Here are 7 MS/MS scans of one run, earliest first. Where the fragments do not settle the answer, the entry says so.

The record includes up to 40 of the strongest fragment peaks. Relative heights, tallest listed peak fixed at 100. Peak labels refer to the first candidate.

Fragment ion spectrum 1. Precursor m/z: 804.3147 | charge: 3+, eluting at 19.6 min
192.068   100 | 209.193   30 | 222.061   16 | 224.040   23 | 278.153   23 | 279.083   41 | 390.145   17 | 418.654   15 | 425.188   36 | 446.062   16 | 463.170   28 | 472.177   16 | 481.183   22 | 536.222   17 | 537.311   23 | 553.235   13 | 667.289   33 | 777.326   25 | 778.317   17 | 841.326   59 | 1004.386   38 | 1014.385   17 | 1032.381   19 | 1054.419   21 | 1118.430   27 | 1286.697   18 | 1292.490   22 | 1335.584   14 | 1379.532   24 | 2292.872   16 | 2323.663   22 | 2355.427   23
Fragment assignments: 278.153 y2 +MK, 425.188 y3 +M[Oxidation], 553.235 y4 +Q, 667.289 y5 +N, 841.326 y6 +C[Propionamide], 1004.386 y7 +Y, 1118.430 y8 +N, 1292.490 y10 +SS, 1379.532 y11 +S, 481.183 b9 2+, 1032.381 b10 +A, 536.222 y4-NH3, 777.326 y6-CH4SO, 472.177 b9-H2O 2+, 1014.385 b10-H2O, 279.083 M[Oxidation]M internal
Assignment: QHM[Oxidation]DSSTSAASSSNYC[Propionamide]NQM[Oxidation]MK (60%) or QHM[Oxidation]DSSTSAASSSNYC[Propionamide]NQMM[Oxidation]K (25%)

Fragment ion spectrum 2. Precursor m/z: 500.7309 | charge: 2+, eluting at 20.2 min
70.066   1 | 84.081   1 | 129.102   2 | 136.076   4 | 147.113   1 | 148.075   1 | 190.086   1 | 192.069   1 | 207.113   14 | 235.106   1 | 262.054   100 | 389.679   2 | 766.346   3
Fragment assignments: 147.113 y1 +K, 129.102 y1-H2O, 70.066 imm. P, 84.081 imm. K-NH3, 136.076 imm. Y
Assignment: ANC[Propionamide]PYYAK (60%)

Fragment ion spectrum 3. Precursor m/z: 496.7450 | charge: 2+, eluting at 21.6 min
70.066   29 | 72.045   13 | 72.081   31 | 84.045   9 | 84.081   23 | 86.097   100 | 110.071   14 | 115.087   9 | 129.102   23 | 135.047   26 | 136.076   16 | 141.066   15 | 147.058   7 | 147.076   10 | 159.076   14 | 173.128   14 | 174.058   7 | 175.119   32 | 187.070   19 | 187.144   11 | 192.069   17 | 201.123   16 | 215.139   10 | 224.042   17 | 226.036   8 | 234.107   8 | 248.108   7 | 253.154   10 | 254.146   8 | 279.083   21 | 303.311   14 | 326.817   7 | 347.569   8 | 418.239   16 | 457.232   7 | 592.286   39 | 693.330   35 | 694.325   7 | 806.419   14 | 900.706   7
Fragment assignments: 175.119 y1 +R, 418.239 y4 +SGV, 592.286 y5 +C[Propionamide], 693.330 y6 +T, 806.419 y7 +L, 187.070 b2 +AD, 159.076 a2, 187.144 LT-CO internal, 215.139 LT internal, 72.081 imm. V, 86.097 imm. L/I
Assignment: ADLTC[Propionamide]SGVR (99%)

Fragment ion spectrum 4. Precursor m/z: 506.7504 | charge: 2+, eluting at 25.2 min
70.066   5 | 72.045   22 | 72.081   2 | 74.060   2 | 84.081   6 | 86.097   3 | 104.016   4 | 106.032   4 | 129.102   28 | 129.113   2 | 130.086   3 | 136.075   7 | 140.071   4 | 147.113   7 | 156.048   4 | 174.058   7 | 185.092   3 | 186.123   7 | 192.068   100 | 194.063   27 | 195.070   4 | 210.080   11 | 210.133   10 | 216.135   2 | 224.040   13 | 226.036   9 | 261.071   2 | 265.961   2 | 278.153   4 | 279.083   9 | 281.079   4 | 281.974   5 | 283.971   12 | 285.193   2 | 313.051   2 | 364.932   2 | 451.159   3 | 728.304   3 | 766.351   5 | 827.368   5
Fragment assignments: 147.113 y1 +K, 278.153 y2 +M, 728.304 y5 +C[Propionamide]FE, 827.368 y6 +V, 186.123 b2 +GK, 285.193 b3 +V, 129.102 y1-H2O, 130.086 y1-NH3, 72.081 imm. V, 84.081 imm. K-NH3
Assignment: GKVC[Propionamide]FEMK (90%)

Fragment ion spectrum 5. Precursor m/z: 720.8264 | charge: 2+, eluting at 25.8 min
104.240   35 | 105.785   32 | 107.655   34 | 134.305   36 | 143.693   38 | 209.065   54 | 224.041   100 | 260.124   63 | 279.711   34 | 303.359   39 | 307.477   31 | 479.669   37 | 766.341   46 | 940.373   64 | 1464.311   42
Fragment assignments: 766.341 y6, 940.373 y7 +C[Propionamide], 260.124 b3 +TGT
Assignment: TGTLQC[Propionamide]ETTMER (90%)

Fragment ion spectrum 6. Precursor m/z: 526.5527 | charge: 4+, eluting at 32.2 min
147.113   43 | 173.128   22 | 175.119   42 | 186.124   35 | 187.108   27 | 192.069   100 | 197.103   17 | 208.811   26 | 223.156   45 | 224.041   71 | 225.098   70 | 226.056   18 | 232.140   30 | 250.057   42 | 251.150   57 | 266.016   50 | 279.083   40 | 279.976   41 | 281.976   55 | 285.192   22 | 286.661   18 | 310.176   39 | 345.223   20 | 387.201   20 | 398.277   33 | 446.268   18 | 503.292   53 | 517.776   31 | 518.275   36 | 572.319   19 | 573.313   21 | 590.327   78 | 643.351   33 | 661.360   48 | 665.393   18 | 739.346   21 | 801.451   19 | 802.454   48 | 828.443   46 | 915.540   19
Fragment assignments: 175.119 y1 +R, 345.223 y3 +VA, 446.268 y4 +T, 503.292 y5 +G, 590.327 y6 +S, 661.360 y7 +A, 186.124 b2 +GK, 285.192 b3 +V, 398.277 b4 +I, 572.319 y6-H2O, 286.661 y6-H2O 2+, 643.351 y7-H2O
Assignment: GKVIKPLQYQSTVASGTVAR (90%)

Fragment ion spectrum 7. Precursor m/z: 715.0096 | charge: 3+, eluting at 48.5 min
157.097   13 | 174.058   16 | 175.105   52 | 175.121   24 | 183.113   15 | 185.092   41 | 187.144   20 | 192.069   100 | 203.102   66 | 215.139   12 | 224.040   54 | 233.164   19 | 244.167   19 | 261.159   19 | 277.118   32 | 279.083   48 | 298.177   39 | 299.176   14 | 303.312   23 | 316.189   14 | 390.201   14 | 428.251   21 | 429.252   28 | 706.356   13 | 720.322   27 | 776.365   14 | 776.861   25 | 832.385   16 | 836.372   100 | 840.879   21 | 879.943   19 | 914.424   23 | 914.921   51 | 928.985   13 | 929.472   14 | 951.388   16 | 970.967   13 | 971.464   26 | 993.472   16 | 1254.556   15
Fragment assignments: 175.121 y1 +R, 836.372 y7, 951.388 y8 +D, 776.365 y14 2+, 840.879 y15 2+ +E, 914.424 y16 2+ +F, 970.967 y17 2+ +I, 203.102 b2 +TT, 316.189 b3 +I, 832.385 y15-NH3 2+, 185.092 b2-H2O, 298.177 b3-H2O, 175.105 a2, 390.201 IFE internal, 776.861 y14 2+ isotope, 971.464 y17 2+ isotope
Assignment: TTIFEINASSKDPSSQMMR (90%)

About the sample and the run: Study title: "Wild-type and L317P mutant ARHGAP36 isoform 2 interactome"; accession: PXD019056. The sample comes from Mus musculus. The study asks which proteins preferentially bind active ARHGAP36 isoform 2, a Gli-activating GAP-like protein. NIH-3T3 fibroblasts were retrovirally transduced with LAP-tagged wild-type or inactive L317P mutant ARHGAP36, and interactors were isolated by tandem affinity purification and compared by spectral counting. Recorded for this sample: strain: NIH-3T3; material: fibroblast cells; treatment: retroviral transduction of ARHGAP36-LAP; time: 24 hours after transduction; medium: DMEM with 10% calf serum; extract: LAP tandem affinity purification (anti-GFP and S-protein beads), on-bead digest. The peptides come from proteins digested with trypsin.